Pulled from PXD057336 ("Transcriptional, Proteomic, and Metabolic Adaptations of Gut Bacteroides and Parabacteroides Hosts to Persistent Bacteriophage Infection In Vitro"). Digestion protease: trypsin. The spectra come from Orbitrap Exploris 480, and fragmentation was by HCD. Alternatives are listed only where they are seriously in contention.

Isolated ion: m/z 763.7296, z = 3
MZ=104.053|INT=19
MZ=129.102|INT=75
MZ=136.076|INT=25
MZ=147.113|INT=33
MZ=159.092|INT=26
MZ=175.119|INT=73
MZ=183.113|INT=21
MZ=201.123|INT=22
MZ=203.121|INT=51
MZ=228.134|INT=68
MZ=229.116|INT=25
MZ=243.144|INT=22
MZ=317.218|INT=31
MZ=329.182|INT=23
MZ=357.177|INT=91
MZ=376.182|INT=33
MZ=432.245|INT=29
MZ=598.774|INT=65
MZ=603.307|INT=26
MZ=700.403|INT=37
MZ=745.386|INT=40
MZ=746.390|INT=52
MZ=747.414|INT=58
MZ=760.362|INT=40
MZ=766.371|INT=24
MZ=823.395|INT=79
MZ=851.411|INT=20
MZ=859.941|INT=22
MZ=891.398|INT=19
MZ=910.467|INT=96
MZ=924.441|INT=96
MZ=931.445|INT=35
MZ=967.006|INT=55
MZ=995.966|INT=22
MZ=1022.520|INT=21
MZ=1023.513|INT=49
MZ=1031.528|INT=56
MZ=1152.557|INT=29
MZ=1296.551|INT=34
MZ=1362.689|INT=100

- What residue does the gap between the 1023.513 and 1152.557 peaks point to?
  Difference 129.044, in line with glutamate (E) (residue mass 129.043).

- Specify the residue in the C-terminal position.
  Lysine [K].

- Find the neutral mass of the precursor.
  2288.167 Da, the result of (m/z minus 1.00728) times 3.

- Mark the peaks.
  [(147.11, "y(1)"), (376.18, "y(3)"), (603.31, "y(5)"), (766.37, "y(6)"), (823.40, "y(7)"), (924.44, "y(8)"), (1023.51, "y(9)"), (1152.56, "y(10)"), (1362.69, "y(12)"), (859.94, "y(15) 2+"), (910.47, "y(16) 2+"), (967.01, "y(17) 2+"), (1031.53, "y(18) 2+"), (228.13, "b(3)"), (357.18, "b(4)"), (129.10, "y(1)-H2O"), (1022.52, "y(18)-H2O 2+"), (329.18, "a(4)"), (183.11, "internal-VT-H2O"), (201.12, "internal-VT"), (243.14, "internal-NK"), (136.08, "immonium Y")]

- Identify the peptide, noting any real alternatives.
  AGVEITNNKPIEVTGYNINDK
Match probability: 99%

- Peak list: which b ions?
  b3 and b4.

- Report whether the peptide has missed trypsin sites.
  No missed sites.